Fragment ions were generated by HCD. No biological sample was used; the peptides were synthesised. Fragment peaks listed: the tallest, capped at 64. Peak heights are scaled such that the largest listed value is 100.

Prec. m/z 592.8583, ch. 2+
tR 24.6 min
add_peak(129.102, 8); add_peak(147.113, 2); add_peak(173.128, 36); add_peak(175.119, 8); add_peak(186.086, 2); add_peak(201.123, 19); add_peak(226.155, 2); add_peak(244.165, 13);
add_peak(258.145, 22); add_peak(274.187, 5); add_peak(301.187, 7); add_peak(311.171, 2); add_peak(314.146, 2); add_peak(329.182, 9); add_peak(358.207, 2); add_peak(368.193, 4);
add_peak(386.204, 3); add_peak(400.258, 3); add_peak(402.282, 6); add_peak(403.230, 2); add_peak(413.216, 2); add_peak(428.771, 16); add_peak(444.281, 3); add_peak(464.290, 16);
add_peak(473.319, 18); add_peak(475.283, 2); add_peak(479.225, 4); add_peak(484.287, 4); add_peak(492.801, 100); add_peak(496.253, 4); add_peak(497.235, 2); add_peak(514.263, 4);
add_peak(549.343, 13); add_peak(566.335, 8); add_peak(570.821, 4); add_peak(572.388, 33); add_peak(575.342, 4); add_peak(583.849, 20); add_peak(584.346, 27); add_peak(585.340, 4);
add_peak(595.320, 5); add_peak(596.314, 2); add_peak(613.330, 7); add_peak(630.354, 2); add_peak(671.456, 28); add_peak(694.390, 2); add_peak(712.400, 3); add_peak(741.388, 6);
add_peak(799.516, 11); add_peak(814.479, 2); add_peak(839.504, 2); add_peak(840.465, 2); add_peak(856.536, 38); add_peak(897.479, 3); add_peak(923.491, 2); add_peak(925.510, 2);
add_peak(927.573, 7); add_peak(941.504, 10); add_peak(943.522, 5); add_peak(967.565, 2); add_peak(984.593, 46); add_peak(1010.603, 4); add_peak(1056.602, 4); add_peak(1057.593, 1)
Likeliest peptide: SLGAGQVVAKVR, very strong
Molecular formula: C51H93N17O15
Calculated mass: 1183.7037 Da
Error: -1.4 ppm
Share of listed intensity explained: 86%
Cleavages seen: 11 of 11
Neutral mass: 1183.702 Da
Identified fragments: 492.801 y10++, 984.593 y10, 856.536 y8, 173.128 a2, 572.388 y5, 671.456 y6, 584.346 parent-NH3++, 258.145 b3, 583.849 parent-H2O++, 201.123 b2, 473.319 y4, 428.771 y8++, 464.290 y9++, 549.343 y11++, 799.516 y7, 329.182 b4, 175.119 y1, 927.573 y9, 613.330 b7, 301.187 a4, 402.282 y3, 274.187 y2, 595.320 b7-H2O, 368.193 b5-H2O, 514.263 b6, 1010.603 b11, 484.287 y10-NH3++, 585.340 a7, 496.253 b6-H2O, 712.400 b8, 400.258 y7++, 386.204 b5, 186.086 internal GQ, 839.504 y8-NH3, 497.235 b6-NH3, 967.565 y10-NH3, 314.146 internal GAGQ, 694.390 b8-H2O, 311.171 b4-H2O, 358.207 a5